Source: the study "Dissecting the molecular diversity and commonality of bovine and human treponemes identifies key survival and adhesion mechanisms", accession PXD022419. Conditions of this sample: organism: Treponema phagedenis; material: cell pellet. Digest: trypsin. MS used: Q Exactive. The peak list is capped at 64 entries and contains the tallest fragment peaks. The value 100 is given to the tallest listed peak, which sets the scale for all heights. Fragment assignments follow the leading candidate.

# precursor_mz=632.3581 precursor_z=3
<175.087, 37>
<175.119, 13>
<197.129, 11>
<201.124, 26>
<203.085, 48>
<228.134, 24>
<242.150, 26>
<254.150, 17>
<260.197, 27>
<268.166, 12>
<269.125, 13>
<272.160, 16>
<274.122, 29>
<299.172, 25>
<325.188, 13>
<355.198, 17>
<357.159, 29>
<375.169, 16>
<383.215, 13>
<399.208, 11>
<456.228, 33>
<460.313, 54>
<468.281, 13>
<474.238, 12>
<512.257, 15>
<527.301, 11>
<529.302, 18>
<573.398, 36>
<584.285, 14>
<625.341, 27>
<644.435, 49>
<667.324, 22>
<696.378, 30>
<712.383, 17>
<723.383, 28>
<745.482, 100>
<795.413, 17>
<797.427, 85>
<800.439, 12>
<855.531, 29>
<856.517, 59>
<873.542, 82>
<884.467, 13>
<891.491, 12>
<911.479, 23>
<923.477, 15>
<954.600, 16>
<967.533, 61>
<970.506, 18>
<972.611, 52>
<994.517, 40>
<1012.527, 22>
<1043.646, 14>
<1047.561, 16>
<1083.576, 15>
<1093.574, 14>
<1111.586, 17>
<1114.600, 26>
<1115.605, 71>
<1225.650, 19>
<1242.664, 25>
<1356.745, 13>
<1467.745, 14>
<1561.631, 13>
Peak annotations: 175.119 -> y1; 242.150 -> b2; 254.150 -> internal-GIT-H2O; 272.160 -> internal-GIT; 299.172 -> internal-NLA; 383.215 -> y3; 512.257 -> y4; 625.341 -> y5; 696.378 -> y6; 797.427 -> y7; 891.491 -> y16++; 967.533 -> y9; 1114.600 -> y10; 1242.664 -> y11
First choice: LQNLALQFGITALEAHR
Reliability: almost certain
Could also be: -
Formula: C85H139N25O24
Explained intensity: 23%
Bonds covered: 11 of 16
Protein match: 3'-5' exonuclease (dnaQ, A0A0B7GYG6)
Position in protein: 145-161
Observed mass: 1894.052 Da
Likely co-fragmented peptide: MAATVAQKPGLMGQTAVQTAISILK, charge 4, m/z 632.85; its peaks: 203.085 -> b2; 260.197 -> y2; 274.122 -> b3; 375.169 -> b4; 460.313 -> y4; 474.238 -> b5; 573.398 -> y5; 644.435 -> y6; 745.482 -> y7; 873.542 -> y8; 972.611 -> y9; 1043.646 -> y10